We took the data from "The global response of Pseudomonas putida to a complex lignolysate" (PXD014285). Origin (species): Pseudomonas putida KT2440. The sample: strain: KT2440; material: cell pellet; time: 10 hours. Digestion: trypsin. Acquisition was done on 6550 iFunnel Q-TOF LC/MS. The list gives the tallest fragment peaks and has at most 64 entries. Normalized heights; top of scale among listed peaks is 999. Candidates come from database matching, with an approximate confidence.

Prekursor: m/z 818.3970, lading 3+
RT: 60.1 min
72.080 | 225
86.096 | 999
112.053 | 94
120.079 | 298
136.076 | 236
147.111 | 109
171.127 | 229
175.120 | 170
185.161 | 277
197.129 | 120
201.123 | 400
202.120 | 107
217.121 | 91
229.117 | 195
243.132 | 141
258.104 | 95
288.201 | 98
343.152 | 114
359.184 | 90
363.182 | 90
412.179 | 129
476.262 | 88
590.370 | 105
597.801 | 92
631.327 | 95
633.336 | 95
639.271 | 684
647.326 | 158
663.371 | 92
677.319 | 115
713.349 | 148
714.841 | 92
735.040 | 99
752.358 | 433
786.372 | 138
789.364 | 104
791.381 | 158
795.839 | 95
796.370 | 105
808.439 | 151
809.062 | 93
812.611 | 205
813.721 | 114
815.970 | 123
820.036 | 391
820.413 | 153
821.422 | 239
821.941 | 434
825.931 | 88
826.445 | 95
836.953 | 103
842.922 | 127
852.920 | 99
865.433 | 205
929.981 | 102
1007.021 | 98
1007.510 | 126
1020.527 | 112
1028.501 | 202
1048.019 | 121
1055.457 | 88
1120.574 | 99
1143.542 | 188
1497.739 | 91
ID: EVMGAIAHFPGTVDYILGEYDR 90%
Modifications: none; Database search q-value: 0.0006; Organism: Pseudomonas putida; Measured neutral mass: 2452.169 Da
Peak identities:
86.096	imm. L/I
639.271	y5
752.358	y6
201.123	a2
120.079	imm. F
136.076	imm. Y
72.080	imm. V
865.433	y7
1028.501	y8
229.117	b2
1143.542	y9
175.120	y1
791.381	b8-H2O
713.349	b14 2+
1497.739	y13